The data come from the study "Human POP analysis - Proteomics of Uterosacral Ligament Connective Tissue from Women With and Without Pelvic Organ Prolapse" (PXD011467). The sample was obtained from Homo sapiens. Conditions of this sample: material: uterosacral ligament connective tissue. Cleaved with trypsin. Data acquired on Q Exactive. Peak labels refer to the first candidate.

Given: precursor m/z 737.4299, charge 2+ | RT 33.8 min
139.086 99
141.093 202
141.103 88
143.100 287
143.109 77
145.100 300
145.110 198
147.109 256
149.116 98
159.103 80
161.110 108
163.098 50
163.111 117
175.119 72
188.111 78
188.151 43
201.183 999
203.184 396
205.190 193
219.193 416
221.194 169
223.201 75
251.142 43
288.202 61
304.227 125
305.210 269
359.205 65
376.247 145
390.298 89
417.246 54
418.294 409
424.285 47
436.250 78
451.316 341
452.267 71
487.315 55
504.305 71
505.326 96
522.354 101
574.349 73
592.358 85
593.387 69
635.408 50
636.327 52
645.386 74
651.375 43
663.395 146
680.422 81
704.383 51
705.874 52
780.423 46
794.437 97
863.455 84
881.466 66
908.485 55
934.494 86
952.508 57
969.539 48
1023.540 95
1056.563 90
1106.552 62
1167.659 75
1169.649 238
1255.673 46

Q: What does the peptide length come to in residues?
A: The peptide has 9 residues.

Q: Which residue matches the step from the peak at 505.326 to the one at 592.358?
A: That is a gap of 87.032, so it matches serine (S) (residue mass 87.032).

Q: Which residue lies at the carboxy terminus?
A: K = lysine.

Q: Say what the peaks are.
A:
418.29  b1
451.32  y1
305.21  cleaved tag
663.40  b4
522.35  y2
794.44  b5
505.33  b2
1023.54  b8
1056.56  y8
390.30  a1
934.49  b7-H2O
592.36  b3
863.46  b6-H2O
680.42  y4
645.39  b4-H2O
574.35  b3-H2O
593.39  y3
881.47  b6
952.51  b7
487.32  b2-H2O

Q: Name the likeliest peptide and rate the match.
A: (itraq8)-LSSAMSAAK(itraq8) (very high)

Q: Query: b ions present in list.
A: b1, b2, b3, b4, b5, b6, b7 and b8.

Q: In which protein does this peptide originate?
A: Malate dehydrogenase, cytoplasmic (MDH1, P40925), residues 240 to 248.

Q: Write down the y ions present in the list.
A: y1, y2, y3, y4 and y8.

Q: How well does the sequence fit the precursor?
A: theoretical_mz=737.4314; error=-2.0 ppm.